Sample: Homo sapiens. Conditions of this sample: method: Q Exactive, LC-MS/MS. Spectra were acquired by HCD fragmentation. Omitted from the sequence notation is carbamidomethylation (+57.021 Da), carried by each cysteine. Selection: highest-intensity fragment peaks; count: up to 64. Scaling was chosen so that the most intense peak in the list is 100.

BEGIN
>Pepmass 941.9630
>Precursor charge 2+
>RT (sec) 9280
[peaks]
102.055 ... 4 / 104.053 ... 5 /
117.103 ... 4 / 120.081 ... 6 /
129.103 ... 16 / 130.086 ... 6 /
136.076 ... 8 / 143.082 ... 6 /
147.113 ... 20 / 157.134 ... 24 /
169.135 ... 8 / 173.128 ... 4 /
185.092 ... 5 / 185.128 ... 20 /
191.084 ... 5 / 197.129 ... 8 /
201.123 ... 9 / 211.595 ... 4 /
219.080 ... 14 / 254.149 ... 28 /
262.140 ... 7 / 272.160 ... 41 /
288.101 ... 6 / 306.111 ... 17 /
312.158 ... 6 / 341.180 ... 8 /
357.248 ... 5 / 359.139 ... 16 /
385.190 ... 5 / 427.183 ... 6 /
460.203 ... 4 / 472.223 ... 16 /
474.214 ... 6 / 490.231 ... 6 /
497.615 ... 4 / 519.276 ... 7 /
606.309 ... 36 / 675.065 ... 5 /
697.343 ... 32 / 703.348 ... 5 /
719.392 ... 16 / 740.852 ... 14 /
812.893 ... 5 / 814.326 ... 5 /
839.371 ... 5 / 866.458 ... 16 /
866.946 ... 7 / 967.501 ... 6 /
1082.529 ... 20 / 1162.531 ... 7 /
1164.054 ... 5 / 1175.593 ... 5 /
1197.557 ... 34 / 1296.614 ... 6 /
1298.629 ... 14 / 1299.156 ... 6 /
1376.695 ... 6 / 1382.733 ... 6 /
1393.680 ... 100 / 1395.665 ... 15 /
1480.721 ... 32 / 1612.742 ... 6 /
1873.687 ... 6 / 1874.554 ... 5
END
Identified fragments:
- y1, 147.113
- y2, 262.140
- y5, 519.276
- y6, 606.309
- y7, 719.392
- y8, 866.458
- y9, 967.501
- y10, 1082.529
- y11, 1197.557
- y12, 1296.614
- y13, 1393.680
- y13(2+), 697.343
- y14, 1480.721
- y14(2+), 740.852
- b2, 185.128
- b3, 272.160
- b5, 490.231
- y1-18, 129.103
- y1-17, 130.086
- b3-18, 254.149
- b4-18, 385.190
- b5-18, 472.223
- a2, 157.134
- internal-PV-28, 169.135
- internal-LS-28, 173.128
- internal-SP, 185.092
- internal-SM-28, 191.084
- internal-PV, 197.129
- internal-LS, 201.123
- internal-SM, 219.080
- internal-SMS-18, 288.101
- internal-SMS, 306.111
- internal-PVDD, 427.183
- immonium M, 104.053
- immonium F, 120.081
Assignment: ALSMSPVDDTFISGSLDK, probability 99%
PTMs: none
Molecular formula: C81H131N19O30S
Precursor mass error: +4.5 ppm
Explained intensity: 76%
Protein's organism: Homo sapiens